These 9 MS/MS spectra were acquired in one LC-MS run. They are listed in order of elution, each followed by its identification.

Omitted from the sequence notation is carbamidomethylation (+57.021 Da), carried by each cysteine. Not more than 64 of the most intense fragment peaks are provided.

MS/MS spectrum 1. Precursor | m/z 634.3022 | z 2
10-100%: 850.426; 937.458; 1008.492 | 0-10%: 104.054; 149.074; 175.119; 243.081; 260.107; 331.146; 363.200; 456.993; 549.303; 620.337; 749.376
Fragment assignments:
y1	175.119
y3	363.200
y5	549.303
y6	620.337
y7	749.376
y8	850.426
y9	937.458
y10	1008.492
b2	260.107
b3	331.146
b2-NH3	243.081
imm M	104.054
Call: MQASTEASVSTR
Match probability: 99%
Monoisotopic mass: 1266.5874 Da
Explained intensity: 98%
Measured neutral mass: 1266.590 Da

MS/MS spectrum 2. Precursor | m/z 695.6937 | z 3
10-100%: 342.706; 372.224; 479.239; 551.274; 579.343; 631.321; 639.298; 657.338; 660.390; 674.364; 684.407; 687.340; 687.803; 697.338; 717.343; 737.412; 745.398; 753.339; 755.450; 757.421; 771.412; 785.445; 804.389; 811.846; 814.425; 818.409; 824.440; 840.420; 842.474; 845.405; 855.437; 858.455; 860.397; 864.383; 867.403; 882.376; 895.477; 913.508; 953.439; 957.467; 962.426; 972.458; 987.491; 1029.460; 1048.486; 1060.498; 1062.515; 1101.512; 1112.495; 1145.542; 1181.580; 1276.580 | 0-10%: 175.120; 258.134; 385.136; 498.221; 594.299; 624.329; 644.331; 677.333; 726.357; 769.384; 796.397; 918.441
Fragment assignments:
y8	684.407
y8 2+	342.706
y9	755.450
y10	842.474
y11	913.508
y19 2+	814.425
b10	972.458
b11	1101.512
b6-H2O	624.329
b9-NH3	840.420
Call: EKAEALGASDEAASAPGVAGGVK
Match probability: 90%
Monoisotopic mass: 2084.0386 Da
Explained intensity: 21%
Measured neutral mass: 2084.059 Da

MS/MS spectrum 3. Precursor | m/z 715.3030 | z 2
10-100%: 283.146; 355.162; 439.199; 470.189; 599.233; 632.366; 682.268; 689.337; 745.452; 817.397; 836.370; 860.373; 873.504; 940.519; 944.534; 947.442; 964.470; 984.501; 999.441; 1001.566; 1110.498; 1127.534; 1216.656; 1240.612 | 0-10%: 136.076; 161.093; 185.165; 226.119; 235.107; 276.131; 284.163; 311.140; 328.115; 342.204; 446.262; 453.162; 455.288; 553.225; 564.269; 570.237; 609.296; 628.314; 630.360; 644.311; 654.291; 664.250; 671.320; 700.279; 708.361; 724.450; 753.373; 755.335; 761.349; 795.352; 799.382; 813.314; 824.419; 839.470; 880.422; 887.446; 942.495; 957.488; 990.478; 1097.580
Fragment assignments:
y2	161.093
y8	860.373
b2	311.140
b3	439.199
b4	570.237
b6	795.352
a2	283.146
imm Y	136.076
Call: YFQMPQEDETAA
Match probability: 90%
Monoisotopic mass: 1428.5867 Da
Explained intensity: 9%
Measured neutral mass: 1428.591 Da
Apparently also in the isolation window: LVGGTGAGALSVAVEK/2 at m/z 714.91, with y4 446.262, y6 632.366, y7 745.452, y9 873.504, y11 1001.566, y14 1216.656

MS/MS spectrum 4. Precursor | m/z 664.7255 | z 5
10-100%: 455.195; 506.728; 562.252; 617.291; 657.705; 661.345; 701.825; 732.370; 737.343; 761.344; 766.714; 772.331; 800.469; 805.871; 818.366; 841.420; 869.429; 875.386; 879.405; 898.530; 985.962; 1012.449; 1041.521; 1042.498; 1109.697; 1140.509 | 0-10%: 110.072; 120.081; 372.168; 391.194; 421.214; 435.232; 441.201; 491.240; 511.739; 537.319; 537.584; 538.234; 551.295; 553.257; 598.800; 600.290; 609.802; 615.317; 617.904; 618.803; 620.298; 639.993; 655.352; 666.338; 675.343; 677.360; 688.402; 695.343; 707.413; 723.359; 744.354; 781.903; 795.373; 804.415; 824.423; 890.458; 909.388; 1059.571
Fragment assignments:
y3	391.194
y5	617.291
y7	761.344
y8	818.366
y9	875.386
y10	1012.449
y10 2+	506.728
y11	1140.509
y12 2+	620.298
y13 2+	701.825
y14 2+	737.343
y15 2+	805.871
y15 3+	537.584
y16 2+	879.405
y18 2+	985.962
y19 2+	1042.498
y19 3+	695.343
y21 3+	766.714
y22 3+	804.415
y28 5+	617.904
b3	372.168
b7	772.331
b8	909.388
b8 2+	455.195
b9 2+	511.739
b11 2+	618.803
b12 2+	675.343
b13 2+	732.370
b14 2+	781.903
b17 3+	639.993
b10-H2O 2+	553.257
b11-H2O 2+	609.802
b12-H2O 2+	666.338
b13-H2O 2+	723.359
imm H	110.072
imm F	120.081
Call: FSHLDGDHLTLLNVFHAYVQHGGGSPESER
Match probability: 99%
Monoisotopic mass: 3318.5806 Da
Explained intensity: 65%
Measured neutral mass: 3318.591 Da

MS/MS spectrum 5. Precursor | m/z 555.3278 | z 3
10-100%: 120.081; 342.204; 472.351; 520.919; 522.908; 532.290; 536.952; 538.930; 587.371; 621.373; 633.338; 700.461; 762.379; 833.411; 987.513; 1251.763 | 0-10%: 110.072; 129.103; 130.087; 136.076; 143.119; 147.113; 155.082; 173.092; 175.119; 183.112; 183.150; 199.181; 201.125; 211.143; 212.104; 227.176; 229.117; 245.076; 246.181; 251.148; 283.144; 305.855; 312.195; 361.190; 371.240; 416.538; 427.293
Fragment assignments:
y1	147.113
y2	246.181
y4	472.351
y5	587.371
y6	700.461
y1-H2O	129.103
y1-NH3	130.087
b5-H2O	532.290
b6-H2O	633.338
b7-H2O	762.379
b8-H2O	833.411
a2	173.092
internal LL-CO	199.181
internal LD-CO	201.125
internal LL	227.176
internal LD	229.117
internal IH	251.148
internal LLD	342.204
imm H	110.072
Call: EAVIHTEALLDLLVK
Match probability: 90%
Monoisotopic mass: 1662.9556 Da
Explained intensity: 58%
Measured neutral mass: 1662.962 Da

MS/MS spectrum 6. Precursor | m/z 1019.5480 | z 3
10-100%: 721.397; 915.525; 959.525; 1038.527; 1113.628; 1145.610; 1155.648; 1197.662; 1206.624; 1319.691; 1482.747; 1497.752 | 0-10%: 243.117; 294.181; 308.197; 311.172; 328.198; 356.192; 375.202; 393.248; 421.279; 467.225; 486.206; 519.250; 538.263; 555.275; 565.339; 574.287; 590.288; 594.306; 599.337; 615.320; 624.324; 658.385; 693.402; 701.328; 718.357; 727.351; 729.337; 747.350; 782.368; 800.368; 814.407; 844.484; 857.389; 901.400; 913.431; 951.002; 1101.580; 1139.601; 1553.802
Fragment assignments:
y3	375.202
y5 2+	294.181
y6	658.385
y8	844.484
y9	915.525
y12	1197.662
y12 2+	599.337
y15	1497.752
y19 2+	959.525
y23 2+	1155.648
b6	747.350
b10	1139.601
y19-NH3 2+	951.002
b6-H2O	729.337
internal LPP	308.197
internal PPVV	393.248
internal PPLI	421.279
Call: FWDQGLPPVVPPLIGNEPGQASVALVAER
Match probability: 90%
Monoisotopic mass: 3055.6131 Da
Explained intensity: 52%
Measured neutral mass: 3055.622 Da
Apparently also in the isolation window: GANLQAYLPAGMEGVSALFK/2 at m/z 1019.03, with b4 356.192, y5 565.339, b7 718.357, y10 1038.527, y12 1206.624, y15 1553.802

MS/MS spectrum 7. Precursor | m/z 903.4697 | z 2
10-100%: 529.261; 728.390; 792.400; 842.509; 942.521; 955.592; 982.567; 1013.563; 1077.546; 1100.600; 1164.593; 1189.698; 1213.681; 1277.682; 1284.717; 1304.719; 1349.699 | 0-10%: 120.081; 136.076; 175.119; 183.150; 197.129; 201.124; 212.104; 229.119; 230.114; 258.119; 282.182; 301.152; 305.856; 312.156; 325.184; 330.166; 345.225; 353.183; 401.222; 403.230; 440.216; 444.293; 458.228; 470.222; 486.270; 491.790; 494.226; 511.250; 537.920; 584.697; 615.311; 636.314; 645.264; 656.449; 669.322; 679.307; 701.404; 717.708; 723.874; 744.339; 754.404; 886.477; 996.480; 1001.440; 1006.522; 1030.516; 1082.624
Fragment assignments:
y1	175.119
y3	403.230
y5	679.307
y6	792.400
y8	1006.522
y10	1164.593
y11	1277.682
b2	229.119
b3	330.166
b4	458.228
b5	529.261
y4-CH4SO	486.270
y5-CH4SO	615.311
y6-CH4SO	728.390
y8-CH4SO	942.521
y9-CH4SO	1013.563
y10-CH4SO	1100.600
y11-CH4SO	1213.681
y12-CH4SO	1284.717
b3-H2O	312.156
b4-H2O	440.216
b5-H2O	511.250
a2	201.124
internal TQA	301.152
Call: DLTQALSATLLEM[+15.9949]LDR
Match probability: 98%
Monoisotopic mass: 1804.9241 Da
Explained intensity: 61%
Measured neutral mass: 1804.925 Da
Apparently also in the isolation window: SGETEDSFIADLVVGLR/2 at m/z 904.46, with y3 345.225, y4 444.293, y6 656.449, y8 842.509, y9 955.592, y11 1189.698, y12 1304.719

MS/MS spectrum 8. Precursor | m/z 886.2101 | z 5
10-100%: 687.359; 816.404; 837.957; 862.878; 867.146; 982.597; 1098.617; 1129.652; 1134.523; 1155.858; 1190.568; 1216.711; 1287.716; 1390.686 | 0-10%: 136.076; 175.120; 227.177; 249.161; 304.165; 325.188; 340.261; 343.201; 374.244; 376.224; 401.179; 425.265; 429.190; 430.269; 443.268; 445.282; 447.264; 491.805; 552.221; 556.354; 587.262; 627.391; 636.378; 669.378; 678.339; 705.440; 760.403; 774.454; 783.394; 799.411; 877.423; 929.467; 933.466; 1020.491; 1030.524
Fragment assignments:
y1	175.120
y3	425.265
y5	687.359
y6	816.404
y8	1030.524
y9	1190.568
y11	1390.686
y29 3+	1155.858
b4	401.179
b5	587.262
b7	799.411
internal VIY	376.224
internal NQW	429.190
imm Y	136.076
Call: TGNQWVIYPM[+15.9949]YDYAHGQSDSIENITHSICTLEFDLHR
Match probability: 90%
Monoisotopic mass: 4426.0059 Da
Explained intensity: 27%
Measured neutral mass: 4426.014 Da

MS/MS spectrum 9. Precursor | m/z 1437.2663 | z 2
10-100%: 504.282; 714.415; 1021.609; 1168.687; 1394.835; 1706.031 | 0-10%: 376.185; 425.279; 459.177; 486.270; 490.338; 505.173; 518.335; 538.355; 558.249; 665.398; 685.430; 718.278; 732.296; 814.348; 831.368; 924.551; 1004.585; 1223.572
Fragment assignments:
y4	504.282
y6	714.415
y8	924.551
y9	1021.609
y10	1168.687
y12	1394.835
y15	1706.031
b6	732.296
b7	831.368
y4-H2O	486.270
y9-NH3	1004.585
b7-NH3	814.348
internal PTIL	425.279
internal CTDQ	505.173
internal PPLPL	518.335
internal PTILIF	685.430
Call: LCTDQNVSSYPTILIFPPLPLPPYK
Match probability: 90%
Monoisotopic mass: 2872.5085 Da
Explained intensity: 95%
Measured neutral mass: 2872.518 Da

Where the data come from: The study's record names Homo sapiens and Toxoplasma gondii RH. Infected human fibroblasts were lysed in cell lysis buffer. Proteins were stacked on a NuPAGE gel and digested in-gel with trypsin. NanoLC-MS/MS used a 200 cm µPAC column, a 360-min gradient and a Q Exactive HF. Sample conditions: strain: RH AP2XII-1 mAID / AP2XI-2 mAID; material: infected human foreskin fibroblast cells; genotype: AP2XII-1 and AP2XI-2 conditional double knockdown (auxin-inducible degron); treatment: indole-3-acetic acid (AP2 depletion); time: 48 h; medium: DMEM with 10% fetal bovine serum. Protein cleavage by trypsin. Measured on Q Exactive HF.